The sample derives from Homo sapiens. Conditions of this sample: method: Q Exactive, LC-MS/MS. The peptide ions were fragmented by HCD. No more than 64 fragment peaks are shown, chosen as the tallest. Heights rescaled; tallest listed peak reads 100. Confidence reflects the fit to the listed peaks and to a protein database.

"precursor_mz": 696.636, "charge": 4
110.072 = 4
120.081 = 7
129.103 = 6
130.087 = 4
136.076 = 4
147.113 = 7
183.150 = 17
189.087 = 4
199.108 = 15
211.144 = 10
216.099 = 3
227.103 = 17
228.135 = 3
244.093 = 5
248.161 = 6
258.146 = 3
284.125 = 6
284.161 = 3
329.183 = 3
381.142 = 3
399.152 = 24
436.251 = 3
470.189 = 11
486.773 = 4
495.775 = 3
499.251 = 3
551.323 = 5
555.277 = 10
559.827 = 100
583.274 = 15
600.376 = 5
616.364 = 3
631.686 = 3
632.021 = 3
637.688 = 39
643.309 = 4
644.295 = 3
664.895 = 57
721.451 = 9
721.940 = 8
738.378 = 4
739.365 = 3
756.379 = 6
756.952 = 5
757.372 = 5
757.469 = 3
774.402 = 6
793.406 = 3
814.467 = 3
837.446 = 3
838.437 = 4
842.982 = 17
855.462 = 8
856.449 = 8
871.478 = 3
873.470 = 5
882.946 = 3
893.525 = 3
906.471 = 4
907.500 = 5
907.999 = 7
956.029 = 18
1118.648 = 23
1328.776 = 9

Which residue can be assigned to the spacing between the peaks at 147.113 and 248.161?
Delta = 101.048; match: threonine (T) (residue mass 101.048).

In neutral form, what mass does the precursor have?
Subtract 1.00728 from the m/z and multiply the result by 4: 2782.515 Da.

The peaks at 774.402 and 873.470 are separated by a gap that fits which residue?
The spacing of 99.068 matches valine (V), whose residue mass is 99.068.

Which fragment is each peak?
[(110.07, "Imm-H"), (129.10, "y1-H2O"), (130.09, "y1-NH3"), (147.11, "y1"), (183.15, "int LP-CO"), (189.09, "b2"), (199.11, "int PE-CO"), (211.14, "int LP"), (216.10, "int NT"), (227.10, "int PE"), (228.14, "int LN"), (244.09, "int GDA"), (248.16, "y2"), (258.15, "int SGL"), (284.13, "int PEG"), (284.16, "b3-H2O"), (329.18, "int TLN"), (399.15, "int PEGD"), (470.19, "int PEGDA"), (499.25, "b5-H2O"), (559.83, "y11²⁺"), (583.27, "int PEGDAL"), (600.38, "y6"), (616.36, "y12²⁺"), (637.69, "y19³⁺"), (643.31, "b7-H2O"), (644.30, "b7-NH3"), (664.90, "y13²⁺"), (756.95, "y15²⁺"), (757.37, "b8-NH3"), (774.40, "b8"), (814.47, "y16²⁺"), (842.98, "y17²⁺"), (855.46, "b9-H2O"), (856.45, "b9-NH3"), (873.47, "b9"), (893.53, "y8"), (907.50, "y18²⁺"), (908.00, "y18²⁺+i"), (956.03, "y19²⁺"), (1118.65, "y11"), (1328.78, "y13")]

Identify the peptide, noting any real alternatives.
{"STLNTSGLVPEGDALPIPGAHRPGVVTK": "99%"}

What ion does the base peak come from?
Peak m/z 559.827 -> y11²⁺: the last 11 residues (PGAHRPGVVTK), charge 2+.

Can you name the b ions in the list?
b2, b8 and b9.